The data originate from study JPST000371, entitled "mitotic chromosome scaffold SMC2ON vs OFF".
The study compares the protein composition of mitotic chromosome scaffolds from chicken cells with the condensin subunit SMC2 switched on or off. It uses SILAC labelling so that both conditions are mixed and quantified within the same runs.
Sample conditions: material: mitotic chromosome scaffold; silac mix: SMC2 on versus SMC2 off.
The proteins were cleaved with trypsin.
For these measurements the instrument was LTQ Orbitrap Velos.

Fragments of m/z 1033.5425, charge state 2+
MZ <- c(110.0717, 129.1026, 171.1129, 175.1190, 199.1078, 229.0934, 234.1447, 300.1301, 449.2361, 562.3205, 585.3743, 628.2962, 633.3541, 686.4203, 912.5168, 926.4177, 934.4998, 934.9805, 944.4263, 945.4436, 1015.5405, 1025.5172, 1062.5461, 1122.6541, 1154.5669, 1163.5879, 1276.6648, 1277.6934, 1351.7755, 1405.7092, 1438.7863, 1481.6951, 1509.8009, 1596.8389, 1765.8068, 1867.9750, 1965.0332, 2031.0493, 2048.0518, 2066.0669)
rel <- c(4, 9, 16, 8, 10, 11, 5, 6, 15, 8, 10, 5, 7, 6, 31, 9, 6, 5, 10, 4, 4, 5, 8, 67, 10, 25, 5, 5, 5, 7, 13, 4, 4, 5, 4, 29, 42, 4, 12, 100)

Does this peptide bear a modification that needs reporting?
No, there is none to report.

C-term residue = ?
Arginine, i.e. R.

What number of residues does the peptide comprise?
Residue count: 20.

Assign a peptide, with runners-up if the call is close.
TPPSSSASTQPLPETPVLTR [confident, 99%]

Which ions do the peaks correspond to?
a2 at 171.1129, y1 at 175.1190, b2 at 199.1078, y5 at 585.3743, b7 at 628.2962, y6 at 686.4203, y8 at 912.5168, b10-H2O at 926.4177, y18 2+ at 934.4998, b10 at 944.4263, y10 at 1122.6541, b12 at 1154.5669, y12 at 1351.7755, y13 at 1438.7863, b15 at 1481.6951, y14 at 1509.8009, y15 at 1596.8389, y18 at 1867.9750, y19 at 1965.0332, p at 2066.0669

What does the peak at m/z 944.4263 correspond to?
That's b10 at m/z 944.4263, in other words the first 10 residues (TPPSSSASTQ), charge 1+.

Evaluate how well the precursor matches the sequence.
Referenced to the computed m/z of 1033.5419, the error is +0.6 ppm.

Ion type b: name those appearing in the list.
b2, b7, b10, b12 and b15.

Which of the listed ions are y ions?
y1, y5, y6, y8, y10, y12, y13, y14, y15, y18 and y19.